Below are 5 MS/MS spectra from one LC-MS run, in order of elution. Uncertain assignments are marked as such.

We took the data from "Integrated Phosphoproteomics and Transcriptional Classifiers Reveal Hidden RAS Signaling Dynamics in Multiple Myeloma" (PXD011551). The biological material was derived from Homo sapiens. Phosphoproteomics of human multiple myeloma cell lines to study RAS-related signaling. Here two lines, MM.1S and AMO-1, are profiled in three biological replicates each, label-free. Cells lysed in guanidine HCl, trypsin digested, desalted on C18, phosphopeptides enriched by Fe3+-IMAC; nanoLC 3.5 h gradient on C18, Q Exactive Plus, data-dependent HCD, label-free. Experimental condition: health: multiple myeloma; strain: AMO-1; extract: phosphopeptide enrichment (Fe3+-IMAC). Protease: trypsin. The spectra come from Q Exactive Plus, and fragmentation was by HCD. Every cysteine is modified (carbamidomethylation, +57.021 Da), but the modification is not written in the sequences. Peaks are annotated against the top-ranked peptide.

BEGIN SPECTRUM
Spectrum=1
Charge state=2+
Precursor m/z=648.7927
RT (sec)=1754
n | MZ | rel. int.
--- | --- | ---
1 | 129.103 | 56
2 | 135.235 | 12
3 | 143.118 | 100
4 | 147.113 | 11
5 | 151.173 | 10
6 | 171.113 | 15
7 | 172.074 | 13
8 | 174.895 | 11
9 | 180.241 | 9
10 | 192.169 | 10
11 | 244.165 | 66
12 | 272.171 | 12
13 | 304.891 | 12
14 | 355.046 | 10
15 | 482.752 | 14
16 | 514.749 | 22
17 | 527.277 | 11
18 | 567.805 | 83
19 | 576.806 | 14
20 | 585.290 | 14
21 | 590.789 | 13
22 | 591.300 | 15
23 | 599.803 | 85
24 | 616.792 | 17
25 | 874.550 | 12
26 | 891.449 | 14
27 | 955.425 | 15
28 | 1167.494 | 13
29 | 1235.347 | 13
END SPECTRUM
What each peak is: y1 +K 147.113, y2 +P 244.165, y8 955.425, b2 +GI 171.113, y1-H2O 129.103, y10-H3PO4^2 514.749, a2 143.118, precursor-H3PO4^2 599.803, precursor-CH4SO^2 616.792, int NG 172.074
Rank 1: GINGGPSRM[Oxidation]S[Phospho]PK - medium; alternatively GINGGPS[Phospho]RM[Oxidation]SPK - very low
Neutral mass: 1295.571 Da

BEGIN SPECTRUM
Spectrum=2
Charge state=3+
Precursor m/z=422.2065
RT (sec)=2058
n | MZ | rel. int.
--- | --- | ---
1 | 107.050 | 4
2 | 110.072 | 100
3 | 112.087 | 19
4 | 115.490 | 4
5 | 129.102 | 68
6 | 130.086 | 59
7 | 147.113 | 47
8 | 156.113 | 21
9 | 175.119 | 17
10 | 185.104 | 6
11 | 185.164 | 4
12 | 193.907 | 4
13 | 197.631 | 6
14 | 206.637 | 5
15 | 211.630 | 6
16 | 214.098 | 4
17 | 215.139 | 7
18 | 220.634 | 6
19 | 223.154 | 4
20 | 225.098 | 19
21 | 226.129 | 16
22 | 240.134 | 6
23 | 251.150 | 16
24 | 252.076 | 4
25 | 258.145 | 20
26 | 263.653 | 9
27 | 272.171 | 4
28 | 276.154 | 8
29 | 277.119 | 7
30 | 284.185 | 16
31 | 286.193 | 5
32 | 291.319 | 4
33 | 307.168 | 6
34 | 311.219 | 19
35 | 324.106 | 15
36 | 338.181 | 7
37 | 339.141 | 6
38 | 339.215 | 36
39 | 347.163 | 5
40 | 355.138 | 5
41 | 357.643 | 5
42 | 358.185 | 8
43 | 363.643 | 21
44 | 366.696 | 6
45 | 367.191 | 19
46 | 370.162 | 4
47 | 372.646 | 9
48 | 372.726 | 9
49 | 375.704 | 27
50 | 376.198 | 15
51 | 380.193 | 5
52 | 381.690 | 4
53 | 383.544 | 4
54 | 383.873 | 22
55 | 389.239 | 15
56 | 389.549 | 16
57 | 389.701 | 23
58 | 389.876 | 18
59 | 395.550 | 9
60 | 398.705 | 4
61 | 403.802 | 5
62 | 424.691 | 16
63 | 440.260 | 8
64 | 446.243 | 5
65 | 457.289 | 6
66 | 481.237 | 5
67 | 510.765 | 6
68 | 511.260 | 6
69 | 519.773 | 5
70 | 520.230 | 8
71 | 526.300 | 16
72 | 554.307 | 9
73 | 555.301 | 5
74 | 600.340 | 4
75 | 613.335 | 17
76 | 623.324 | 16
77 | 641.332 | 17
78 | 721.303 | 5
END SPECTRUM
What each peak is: y1 +K 147.113, y2 +E 276.154, y3 +L 389.239, y4 +H 526.300, y4^2 263.653, y5 +S 613.335, y5^2 307.168, b2 +RS[Phospho] 324.106, b6^2 370.162, y1-H2O 129.102, y1-NH3 130.086, y2-H2O 258.145, b2-H3PO4 226.129, b3-H3PO4 339.215, b4-H3PO4 440.260, b4-H2O 520.230, b4-H3PO4^2 220.634, b5-H3PO4 554.307, b6-H3PO4 641.332, b6-H2O 721.303, b7-H3PO4^2 389.701, b8-H3PO4^2 446.243, b9-H3PO4^2 510.765, precursor-H3PO4^3 389.549, int LT 215.139, int HL-CO 223.154, int SH 225.098, int HL 251.150, int SHL 338.181, int NSH 339.141, int HLE 380.193, Imm-H 110.072, Imm-R-NH3 112.087
Rank 1: RS[Phospho]LTNSHLEK - high
Cleavages seen: 6 of 9 | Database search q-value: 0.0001 | Neutral mass: 1263.598 Da | Stretches of unproven order: R1-S2, L3-N5

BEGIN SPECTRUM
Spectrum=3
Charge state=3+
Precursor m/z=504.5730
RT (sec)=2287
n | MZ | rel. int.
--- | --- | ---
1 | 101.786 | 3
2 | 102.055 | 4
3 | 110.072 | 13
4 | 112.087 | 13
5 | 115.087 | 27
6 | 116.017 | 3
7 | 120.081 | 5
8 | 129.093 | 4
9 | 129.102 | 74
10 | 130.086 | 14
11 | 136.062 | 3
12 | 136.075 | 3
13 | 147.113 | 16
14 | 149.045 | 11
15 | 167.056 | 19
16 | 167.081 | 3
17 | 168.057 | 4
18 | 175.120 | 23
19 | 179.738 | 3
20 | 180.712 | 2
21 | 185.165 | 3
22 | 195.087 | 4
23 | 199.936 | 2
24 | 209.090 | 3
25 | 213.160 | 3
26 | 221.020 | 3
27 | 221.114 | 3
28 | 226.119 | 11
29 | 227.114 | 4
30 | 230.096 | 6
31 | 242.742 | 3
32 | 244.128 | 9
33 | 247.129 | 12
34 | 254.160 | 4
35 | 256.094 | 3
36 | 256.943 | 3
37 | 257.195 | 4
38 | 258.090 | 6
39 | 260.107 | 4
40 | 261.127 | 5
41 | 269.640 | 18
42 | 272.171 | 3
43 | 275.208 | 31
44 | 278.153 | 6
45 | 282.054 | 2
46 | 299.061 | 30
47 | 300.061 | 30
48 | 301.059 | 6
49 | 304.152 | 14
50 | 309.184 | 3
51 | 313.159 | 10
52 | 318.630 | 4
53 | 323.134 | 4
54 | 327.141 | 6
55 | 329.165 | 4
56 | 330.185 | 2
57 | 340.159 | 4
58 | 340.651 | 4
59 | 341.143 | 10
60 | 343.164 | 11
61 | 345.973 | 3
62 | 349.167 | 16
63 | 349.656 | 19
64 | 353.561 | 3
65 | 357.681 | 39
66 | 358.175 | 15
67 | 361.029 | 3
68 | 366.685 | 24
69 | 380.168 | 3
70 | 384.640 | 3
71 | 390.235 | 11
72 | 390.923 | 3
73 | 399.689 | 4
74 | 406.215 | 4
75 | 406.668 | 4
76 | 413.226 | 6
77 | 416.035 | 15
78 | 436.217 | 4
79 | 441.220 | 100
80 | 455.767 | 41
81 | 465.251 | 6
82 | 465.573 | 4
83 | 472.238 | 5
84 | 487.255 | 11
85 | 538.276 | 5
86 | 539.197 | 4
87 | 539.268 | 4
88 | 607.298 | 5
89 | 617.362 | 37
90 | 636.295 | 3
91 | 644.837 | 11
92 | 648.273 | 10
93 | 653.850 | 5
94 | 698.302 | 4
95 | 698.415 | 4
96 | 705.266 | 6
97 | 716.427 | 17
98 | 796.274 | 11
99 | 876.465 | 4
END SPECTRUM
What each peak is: y1 +K 147.113, y2 +K 275.208, y3 +D 390.235, y5 +LN 617.362, y5^2 309.184, y6 +V 716.427, y7 +C 876.465, b4 539.197, b5^2 +P 318.630, b6 +C 796.274, y1-H2O 129.102, y1-NH3 130.086, y2-H2O 257.195, y4-NH3^2 244.128, y6-H2O 698.415, b2-NH3 227.114, b3-H3PO4 313.159, b4-H3PO4 441.220, b4-H3PO4^2 221.114, b5-H3PO4 538.276, b5-H3PO4^2 269.640, b6-H3PO4 698.302, b6-H3PO4^2 349.656, int LND 343.164, int NDK 358.175, Imm-R-NH3 112.087
Rank 1: SRS[Phospho]QPCVLNDKK - fairly high; alternatively S[Phospho]RSQPCVLNDKK - very low
Cleavages seen: 7 of 11 | Neutral mass: 1510.697 Da | Stretches of unproven order: S1-Q4, L8-N9

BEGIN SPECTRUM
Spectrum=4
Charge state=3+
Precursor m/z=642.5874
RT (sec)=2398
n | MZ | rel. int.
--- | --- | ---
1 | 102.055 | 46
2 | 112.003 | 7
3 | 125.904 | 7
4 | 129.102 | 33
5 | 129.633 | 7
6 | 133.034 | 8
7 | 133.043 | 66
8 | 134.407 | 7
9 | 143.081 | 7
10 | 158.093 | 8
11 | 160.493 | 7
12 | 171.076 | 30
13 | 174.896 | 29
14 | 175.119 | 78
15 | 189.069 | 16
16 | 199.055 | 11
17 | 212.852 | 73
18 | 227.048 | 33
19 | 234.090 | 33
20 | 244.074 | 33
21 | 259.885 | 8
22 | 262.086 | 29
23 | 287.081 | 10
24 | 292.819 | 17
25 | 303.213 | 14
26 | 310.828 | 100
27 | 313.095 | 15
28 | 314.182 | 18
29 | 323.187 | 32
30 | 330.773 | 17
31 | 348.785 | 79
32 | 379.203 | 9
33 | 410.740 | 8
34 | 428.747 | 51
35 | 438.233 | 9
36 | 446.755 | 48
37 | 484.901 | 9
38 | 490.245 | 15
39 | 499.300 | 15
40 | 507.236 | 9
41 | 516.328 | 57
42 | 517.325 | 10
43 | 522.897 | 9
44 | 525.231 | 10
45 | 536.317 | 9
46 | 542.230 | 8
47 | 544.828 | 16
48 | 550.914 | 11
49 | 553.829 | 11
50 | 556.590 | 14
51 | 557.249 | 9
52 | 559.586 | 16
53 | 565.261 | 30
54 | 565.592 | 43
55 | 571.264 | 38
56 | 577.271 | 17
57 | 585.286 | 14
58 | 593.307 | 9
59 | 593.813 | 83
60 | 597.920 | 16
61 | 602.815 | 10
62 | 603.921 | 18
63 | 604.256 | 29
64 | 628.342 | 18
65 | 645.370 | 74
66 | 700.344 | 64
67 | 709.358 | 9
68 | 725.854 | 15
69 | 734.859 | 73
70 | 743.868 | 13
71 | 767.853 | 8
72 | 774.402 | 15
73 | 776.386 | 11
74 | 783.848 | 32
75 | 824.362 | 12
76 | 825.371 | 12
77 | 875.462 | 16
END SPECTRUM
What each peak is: y1 +R 175.119, y2 +K 303.213, y4 +NV 516.328, y5 +E 645.370, y5^2 323.187, y6 +E 774.402, y7 +T 875.462, y7^2 438.233, b2 +CT 262.086, y1-NH3 158.093, y4-NH3 499.300, y5-NH3 628.342, y5-H2O^2 314.182, y12-H3PO4^2 700.344, y13-H3PO4^2 783.848, b2-H2O 244.074, a1 133.043, a2 234.090, Imm-E 102.055
Rank 1: CTS[Phospho]PRSS[Phospho]DTEENVKR - low; alternatively CTS[Phospho]PRS[Phospho]SDTEENVKR - low
Neutral mass: 1924.740 Da

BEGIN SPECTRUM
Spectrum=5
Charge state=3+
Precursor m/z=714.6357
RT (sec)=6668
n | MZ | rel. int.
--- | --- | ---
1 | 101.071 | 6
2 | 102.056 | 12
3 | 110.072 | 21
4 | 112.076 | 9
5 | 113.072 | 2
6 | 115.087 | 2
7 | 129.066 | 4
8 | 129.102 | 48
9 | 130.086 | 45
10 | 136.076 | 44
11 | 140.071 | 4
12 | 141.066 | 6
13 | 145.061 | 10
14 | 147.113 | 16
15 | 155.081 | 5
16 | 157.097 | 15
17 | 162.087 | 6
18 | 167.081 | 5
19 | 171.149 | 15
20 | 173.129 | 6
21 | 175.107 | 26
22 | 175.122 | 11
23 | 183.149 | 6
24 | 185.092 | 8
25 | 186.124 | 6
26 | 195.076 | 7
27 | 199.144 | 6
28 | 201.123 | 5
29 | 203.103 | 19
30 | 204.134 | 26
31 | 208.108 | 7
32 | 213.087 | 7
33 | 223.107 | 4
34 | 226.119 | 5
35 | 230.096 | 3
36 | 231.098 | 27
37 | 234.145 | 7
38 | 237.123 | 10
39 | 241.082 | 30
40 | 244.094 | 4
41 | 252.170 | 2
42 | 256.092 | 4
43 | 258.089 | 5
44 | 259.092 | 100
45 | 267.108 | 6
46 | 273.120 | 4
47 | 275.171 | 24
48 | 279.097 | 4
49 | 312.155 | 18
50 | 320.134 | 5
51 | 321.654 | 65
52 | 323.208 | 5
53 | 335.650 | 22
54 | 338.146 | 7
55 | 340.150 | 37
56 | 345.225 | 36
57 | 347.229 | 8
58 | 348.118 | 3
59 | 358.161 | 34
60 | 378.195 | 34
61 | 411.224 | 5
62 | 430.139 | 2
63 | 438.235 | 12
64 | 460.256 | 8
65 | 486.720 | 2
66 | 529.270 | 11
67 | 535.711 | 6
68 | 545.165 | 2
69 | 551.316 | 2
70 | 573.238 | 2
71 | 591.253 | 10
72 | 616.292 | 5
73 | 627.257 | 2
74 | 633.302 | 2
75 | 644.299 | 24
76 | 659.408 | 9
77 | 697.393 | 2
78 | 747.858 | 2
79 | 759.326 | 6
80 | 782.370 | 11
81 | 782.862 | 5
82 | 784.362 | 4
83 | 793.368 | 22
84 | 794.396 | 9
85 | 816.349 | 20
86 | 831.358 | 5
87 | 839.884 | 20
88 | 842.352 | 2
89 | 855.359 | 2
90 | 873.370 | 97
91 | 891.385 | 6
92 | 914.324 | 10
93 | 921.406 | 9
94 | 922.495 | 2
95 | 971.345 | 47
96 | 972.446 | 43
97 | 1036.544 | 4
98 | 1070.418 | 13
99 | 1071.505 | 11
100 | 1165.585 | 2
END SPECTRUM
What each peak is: y1 +K 147.113, y2 +G 204.134, y3 +A 275.171, y4 +Y 438.235, y5 +L 551.316, y7 +EN 794.396, y8 +K 922.495, y9 +N 1036.544, y10 +E 1165.585, y13^2 +AEE 747.858, y14^2 +S[Phospho] 831.358, b2 +TT 203.103, y1-H2O 129.102, y1-NH3 130.086, y2-H2O 186.124, y14-H3PO4^2 782.370, y15-H3PO4^2 839.884, y16-H3PO4^2 921.406, b2-H2O 185.092, a2 175.107, Imm-E 102.056, Imm-Y 136.076
Rank 1: TTYDS[Phospho]AEEENKENLYAGK - high
Cleavages seen: 12 of 17 | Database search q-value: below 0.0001 | Neutral mass: 2140.885 Da | Stretches of unproven order: Y3-D4, A6-E8, E12-N13